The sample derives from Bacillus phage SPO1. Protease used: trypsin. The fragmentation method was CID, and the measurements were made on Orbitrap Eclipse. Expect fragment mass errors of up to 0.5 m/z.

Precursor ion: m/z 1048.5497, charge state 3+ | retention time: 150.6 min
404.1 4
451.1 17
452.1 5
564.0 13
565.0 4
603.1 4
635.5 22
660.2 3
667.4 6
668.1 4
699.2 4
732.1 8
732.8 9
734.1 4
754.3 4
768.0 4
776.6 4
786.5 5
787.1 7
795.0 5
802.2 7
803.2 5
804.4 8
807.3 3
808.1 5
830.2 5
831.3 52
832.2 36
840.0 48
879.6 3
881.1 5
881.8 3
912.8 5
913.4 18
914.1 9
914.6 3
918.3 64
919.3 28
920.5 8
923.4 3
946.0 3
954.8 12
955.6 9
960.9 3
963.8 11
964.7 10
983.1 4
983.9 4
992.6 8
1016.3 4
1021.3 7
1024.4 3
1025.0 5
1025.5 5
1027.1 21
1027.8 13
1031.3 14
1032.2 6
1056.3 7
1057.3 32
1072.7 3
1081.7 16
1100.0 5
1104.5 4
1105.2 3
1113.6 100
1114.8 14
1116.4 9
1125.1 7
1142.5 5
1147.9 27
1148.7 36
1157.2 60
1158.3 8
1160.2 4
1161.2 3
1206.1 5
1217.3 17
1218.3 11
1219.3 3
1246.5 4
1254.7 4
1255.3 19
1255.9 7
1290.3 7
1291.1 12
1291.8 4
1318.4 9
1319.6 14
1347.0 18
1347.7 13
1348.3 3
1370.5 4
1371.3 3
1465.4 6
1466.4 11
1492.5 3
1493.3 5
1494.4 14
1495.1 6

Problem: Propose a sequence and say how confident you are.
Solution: [TMTpro]-VGAQNM[Oxidation]HFEESGAFTGEISPVALK[TMTpro] (firm, 99%)

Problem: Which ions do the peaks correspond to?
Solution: b18^2 1113.6, y6 918.3, b19^2 1157.2, y5 831.3, b13^2 840.0, b17^2 1057.3, y6 isotope 919.3, b19-18^2 1147.9, b21^2 1255.3, b23^2 1347.0, b14^2 913.4, y1 451.1, y9 1217.3, y7 1031.3, y2 564.0, b15-18^2 954.8, b15^2 963.8, y9 isotope 1218.3, y10 1318.4, y23^3 914.1, b16^2 992.6, b10^2 732.1, b22^2 1290.3, y7 isotope 1032.2, y1 isotope 452.1, y8-18 1142.5, y23^2 1370.5, y4 734.1, y2 isotope 565.0, b1 404.1, b4 660.2